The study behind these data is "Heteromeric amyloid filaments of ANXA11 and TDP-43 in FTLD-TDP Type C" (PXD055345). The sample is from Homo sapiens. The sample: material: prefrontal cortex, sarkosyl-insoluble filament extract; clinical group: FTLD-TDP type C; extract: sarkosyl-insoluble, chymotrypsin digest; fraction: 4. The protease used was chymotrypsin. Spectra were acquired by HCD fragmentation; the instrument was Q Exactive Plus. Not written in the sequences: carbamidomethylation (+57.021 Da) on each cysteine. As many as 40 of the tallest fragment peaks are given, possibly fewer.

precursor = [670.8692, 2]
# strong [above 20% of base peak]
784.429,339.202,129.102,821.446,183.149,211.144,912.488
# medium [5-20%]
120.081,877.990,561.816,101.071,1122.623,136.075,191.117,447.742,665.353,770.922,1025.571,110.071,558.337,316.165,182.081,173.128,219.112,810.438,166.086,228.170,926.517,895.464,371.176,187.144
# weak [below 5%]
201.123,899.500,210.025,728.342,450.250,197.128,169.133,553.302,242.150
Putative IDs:
1) AFPLQPEAQRAL (90%)
Mods: none | Molecular formula: C61H97N17O17 | Precursor mass error: -0.7 ppm | Explained intensity: 65% | Bond coverage: 5 of 11 | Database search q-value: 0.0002 | Protein's organism: Homo sapiens | Precursor neutral mass: 1339.724 Da | Residues whose order the peaks leave open: A1-F2, P6-E7, A8-L12
Peak labels:
m/z 784.429: y7
m/z 339.202: internal PLQ
m/z 183.149: internal PL-CO
m/z 211.144: internal PL
m/z 912.488: y8
m/z 120.081: imm F
m/z 561.816: y10^2
m/z 101.071: imm Q
m/z 1122.623: y10
m/z 191.117: a2
m/z 447.742: y8-H2O^2
m/z 1025.571: y9
m/z 558.337: y5
m/z 316.165: b3
m/z 219.112: b2
m/z 895.464: y8-NH3
m/z 553.302: y10-NH3^2
m/z 242.150: internal LQ